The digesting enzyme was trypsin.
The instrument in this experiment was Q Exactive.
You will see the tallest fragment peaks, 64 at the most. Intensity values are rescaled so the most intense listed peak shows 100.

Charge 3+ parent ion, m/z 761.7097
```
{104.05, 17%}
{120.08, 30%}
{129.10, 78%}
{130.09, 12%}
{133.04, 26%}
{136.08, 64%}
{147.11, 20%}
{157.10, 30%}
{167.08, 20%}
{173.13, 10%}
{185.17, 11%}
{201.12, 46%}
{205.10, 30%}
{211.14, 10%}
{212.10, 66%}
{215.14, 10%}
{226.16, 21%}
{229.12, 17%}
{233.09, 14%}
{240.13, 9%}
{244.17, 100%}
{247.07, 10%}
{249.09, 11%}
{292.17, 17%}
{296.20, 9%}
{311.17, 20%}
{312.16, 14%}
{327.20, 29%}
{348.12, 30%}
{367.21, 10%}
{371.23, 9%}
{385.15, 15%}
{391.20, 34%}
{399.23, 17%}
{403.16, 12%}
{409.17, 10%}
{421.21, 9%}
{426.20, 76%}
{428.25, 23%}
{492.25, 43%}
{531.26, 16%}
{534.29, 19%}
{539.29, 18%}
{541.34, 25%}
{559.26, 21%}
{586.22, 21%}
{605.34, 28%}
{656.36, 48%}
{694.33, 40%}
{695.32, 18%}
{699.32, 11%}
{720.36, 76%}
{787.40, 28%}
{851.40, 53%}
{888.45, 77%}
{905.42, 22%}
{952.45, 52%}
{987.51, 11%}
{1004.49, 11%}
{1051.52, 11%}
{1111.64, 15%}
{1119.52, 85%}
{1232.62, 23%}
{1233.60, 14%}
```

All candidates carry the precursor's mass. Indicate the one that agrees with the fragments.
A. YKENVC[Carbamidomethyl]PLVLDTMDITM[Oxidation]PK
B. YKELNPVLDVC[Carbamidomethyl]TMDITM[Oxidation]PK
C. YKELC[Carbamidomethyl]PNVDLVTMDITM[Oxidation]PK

C, i.e. YKELC[Carbamidomethyl]PNVDLVTMDITM[Oxidation]PK. Matches among the b and y ions: 12 for A, 12 for B and 18 for C.

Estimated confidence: almost certain, 99%
Ions assigned: 147.11 -> y1, 244.17 -> y2, 391.20 -> y3, 492.25 -> y4, 605.34 -> y5, 720.36 -> y6, 851.40 -> y7, 426.20 -> y7++, 952.45 -> y8, 1051.52 -> y9, 292.17 -> b2, 421.21 -> b3, 534.29 -> b4, 694.33 -> b5, 905.42 -> b7, 1004.49 -> b8, 1119.52 -> b9, 1232.62 -> b10, 129.10 -> y1-H2O, 130.09 -> y1-NH3, 226.16 -> y2-H2O, 327.20 -> y3-CH4SO, 428.25 -> y4-CH4SO, 541.34 -> y5-CH4SO, 656.36 -> y6-CH4SO, 787.40 -> y7-CH4SO, 888.45 -> y8-CH4SO, 173.13 -> VT-CO internal, 201.12 -> VT internal, 205.10 -> TM-CO internal, 212.10 -> PN internal, 215.14 -> IT internal, 229.12 -> DL internal, 233.09 -> TM internal, 247.07 -> MD internal, 249.09 -> TM[Oxidation] internal, 311.17 -> PNV internal, 348.12 -> TMD internal, 371.23 -> KEL internal, 385.15 -> ELC[Carbamidomethyl]-H2O internal, 403.16 -> ELC[Carbamidomethyl] internal, 531.26 -> KELC[Carbamidomethyl] internal, 539.29 -> PNVDL internal, 104.05 -> imm. M, 133.04 -> imm. C(cam), 136.08 -> imm. Y